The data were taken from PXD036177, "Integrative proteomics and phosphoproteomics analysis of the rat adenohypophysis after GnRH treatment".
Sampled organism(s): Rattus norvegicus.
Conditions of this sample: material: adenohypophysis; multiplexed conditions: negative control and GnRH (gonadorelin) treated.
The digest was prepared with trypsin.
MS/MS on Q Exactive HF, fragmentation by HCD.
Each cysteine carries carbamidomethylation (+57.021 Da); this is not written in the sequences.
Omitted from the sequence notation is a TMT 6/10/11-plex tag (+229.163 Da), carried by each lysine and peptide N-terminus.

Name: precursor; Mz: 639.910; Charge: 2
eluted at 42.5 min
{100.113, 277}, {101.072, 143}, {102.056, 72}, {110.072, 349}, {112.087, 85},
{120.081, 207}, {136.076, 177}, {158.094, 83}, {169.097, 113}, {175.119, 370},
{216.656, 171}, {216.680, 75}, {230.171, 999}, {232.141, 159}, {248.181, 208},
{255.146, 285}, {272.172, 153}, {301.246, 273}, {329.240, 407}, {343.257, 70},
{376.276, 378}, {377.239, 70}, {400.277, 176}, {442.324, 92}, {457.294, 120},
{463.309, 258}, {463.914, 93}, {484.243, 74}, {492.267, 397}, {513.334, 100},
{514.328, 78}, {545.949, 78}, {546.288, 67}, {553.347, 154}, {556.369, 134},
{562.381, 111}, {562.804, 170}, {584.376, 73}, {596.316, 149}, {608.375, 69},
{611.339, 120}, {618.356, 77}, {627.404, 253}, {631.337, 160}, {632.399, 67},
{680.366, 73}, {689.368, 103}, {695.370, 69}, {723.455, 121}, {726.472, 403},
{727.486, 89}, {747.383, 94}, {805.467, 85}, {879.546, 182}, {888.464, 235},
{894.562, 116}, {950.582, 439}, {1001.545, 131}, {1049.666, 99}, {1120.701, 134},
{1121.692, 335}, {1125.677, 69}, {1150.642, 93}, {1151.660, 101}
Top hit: VAGVAVPALPR (0.99)
Mods: only the fixed ones; Matched intensity: 43%; Backbone bonds with an ion: 9 of 10; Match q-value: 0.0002; Order not shown by the fragments: P7-A8
Fragment assignments: immonium R-NH3 at 112.087; y1-NH3 at 158.094; y1 at 175.119; tag ion at 230.171; y2-NH3 at 255.146; y2 at 272.172; a1 at 301.246; b1 at 329.240; b2 at 400.277; b3 at 457.294; y5 at 553.347; b4 at 556.369; b5 at 627.404; y7 at 723.455; b6 at 726.472; y9 at 879.546; b8 at 894.562; y10 at 950.582